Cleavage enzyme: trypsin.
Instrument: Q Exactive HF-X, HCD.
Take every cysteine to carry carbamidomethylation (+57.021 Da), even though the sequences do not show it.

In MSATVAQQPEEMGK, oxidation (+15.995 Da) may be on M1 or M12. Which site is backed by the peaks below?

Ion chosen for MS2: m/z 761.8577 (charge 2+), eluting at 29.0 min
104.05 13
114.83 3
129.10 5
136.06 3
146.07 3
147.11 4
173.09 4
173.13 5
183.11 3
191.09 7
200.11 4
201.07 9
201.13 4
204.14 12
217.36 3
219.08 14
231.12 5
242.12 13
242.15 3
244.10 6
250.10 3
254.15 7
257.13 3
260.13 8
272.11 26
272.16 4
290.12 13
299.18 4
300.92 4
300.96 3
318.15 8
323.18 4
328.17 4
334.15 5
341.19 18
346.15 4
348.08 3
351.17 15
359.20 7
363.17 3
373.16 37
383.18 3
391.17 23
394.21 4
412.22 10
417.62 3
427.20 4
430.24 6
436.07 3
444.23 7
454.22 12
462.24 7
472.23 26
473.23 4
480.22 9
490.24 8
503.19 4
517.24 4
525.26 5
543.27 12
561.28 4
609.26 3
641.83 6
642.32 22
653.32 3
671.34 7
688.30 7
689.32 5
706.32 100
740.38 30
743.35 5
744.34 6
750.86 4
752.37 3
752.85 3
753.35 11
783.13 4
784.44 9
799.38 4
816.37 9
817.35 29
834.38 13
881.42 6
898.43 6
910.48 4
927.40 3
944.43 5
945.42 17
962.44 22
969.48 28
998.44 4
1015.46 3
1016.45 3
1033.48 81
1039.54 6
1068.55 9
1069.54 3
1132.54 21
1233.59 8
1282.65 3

Take b4 at 391.17, y6 at 706.32 and y9 at 1033.48: this evidence fits M12 and not M1. The modification is placed on M12, which gives MSATVAQQPEEM(ox)GK.

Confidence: confident
Interpreted peaks: Imm-M at 104.05; y1-H2O at 129.10; y1 at 147.11; internal-AT at 173.09; internal-TV-CO at 173.13; internal-TV-H2O at 183.11; a2 at 191.09; internal-AQ at 200.11; b2-H2O at 201.07; internal-TV at 201.13; y2 at 204.14; b2 at 219.08; internal-SAT-H2O at 242.12; internal-ATV-H2O at 254.15; internal-QQ at 257.13; internal-SAT at 260.13; b3-H2O at 272.11; internal-ATV at 272.16; b3 at 290.12; internal-VAQ at 299.18; internal-AQQ at 328.17; y3-NH3 at 334.15; y3 at 351.17; internal-SATV at 359.20; a4 at 363.17; b4-H2O at 373.16; b4 at 391.17; a5 at 462.24; b5-H2O at 472.23; y4 at 480.22; b5 at 490.24; internal-PEEM(ox) at 503.19; y9^2 at 517.24; b6-H2O at 543.27; b6 at 561.28; y5 at 609.26; y6-CH4SO at 642.32; b7-H2O at 671.34; y6-H2O at 688.30; y6 at 706.32; p-H2O^2 at 752.85; p-NH3^2 at 753.35; b8-H2O at 799.38; y7-H2O at 816.37; y7-NH3 at 817.35; y7 at 834.38; y8-CH4SO at 898.43; y8-H2O at 944.43; y8-NH3 at 945.42; y8 at 962.44; y9-CH4SO at 969.48; y9-H2O at 1015.46; y9-NH3 at 1016.45; y9 at 1033.48; y10 at 1132.54; y11 at 1233.59